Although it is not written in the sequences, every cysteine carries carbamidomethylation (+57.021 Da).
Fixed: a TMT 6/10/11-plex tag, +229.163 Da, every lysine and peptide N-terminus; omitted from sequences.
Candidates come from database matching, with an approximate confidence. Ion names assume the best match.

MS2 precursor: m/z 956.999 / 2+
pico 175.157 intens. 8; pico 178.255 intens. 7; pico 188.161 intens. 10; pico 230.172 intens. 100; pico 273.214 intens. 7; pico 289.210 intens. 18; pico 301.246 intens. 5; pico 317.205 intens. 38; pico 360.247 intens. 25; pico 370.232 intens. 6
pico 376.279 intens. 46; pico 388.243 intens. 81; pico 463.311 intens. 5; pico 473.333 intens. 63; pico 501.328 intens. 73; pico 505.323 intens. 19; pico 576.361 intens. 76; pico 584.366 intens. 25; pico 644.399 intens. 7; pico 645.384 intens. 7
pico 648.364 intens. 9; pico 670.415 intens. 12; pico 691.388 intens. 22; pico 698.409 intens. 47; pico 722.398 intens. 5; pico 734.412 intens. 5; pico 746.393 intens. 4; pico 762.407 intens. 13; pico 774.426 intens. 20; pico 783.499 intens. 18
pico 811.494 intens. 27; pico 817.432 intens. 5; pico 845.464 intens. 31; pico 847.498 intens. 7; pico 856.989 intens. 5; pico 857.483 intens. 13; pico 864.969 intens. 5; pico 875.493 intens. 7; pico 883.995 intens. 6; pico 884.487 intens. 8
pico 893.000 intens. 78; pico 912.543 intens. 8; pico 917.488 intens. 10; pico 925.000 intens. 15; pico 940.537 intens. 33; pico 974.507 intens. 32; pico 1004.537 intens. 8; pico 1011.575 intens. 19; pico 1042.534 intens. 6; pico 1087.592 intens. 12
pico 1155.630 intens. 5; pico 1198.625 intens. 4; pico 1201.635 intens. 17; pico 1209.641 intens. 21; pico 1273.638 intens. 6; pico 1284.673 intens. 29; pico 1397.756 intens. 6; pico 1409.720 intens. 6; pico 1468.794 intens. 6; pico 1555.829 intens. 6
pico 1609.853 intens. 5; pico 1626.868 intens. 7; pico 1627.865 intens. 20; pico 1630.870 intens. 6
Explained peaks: intact tag (230.172), a1 (289.210), b1 (317.205), a2 (360.247), b2-H2O (370.232), y1 (376.279), b2 (388.243), a3 (473.333), b3 (501.328), y2 (505.323), y3 (576.361), b4-CH4SO (584.366), b4 (648.364), y4 (691.388), b5-CH4SO (698.409), a5 (734.412), b5 (762.407), y5-CH4SO (774.426), b6-CH4SO (811.494), y6-CH4SO (845.464), a6 (847.498), b6-H2O (857.483), b6 (875.493), p-CH4SO^2 (925.000), b7-CH4SO (940.537), y7-CH4SO (974.507), b7 (1004.537), b8-CH4SO (1011.575), y8-CH4SO (1087.592), y9-CH4SO (1201.635), b10-CH4SO (1273.638)
Potential peptides:
- SAIM[Oxidation]NIEAM[Oxidation]DAEK | 99%
Chemical formula: C74[13C]8H139N17[15N]2O28S2
Theoretical neutral mass: 1911.9687 Da
Intensity explained: 73%
From protein: 4Fe-4S ferredoxin-type domain-containing protein (Dhaf_3083, B8G045)
Residues the ladder does not order: A8-M9

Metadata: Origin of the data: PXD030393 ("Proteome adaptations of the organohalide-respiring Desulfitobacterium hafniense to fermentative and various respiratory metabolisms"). The specimen is from Desulfitobacterium hafniense DCB-2. Sample details: strain: DCB-2; material: cells; extract: OFF-Gel peptide fraction; fraction: 01. The digest was prepared with trypsin. Fragmentation was carried out by HCD, with Orbitrap Fusion Lumos as the instrument.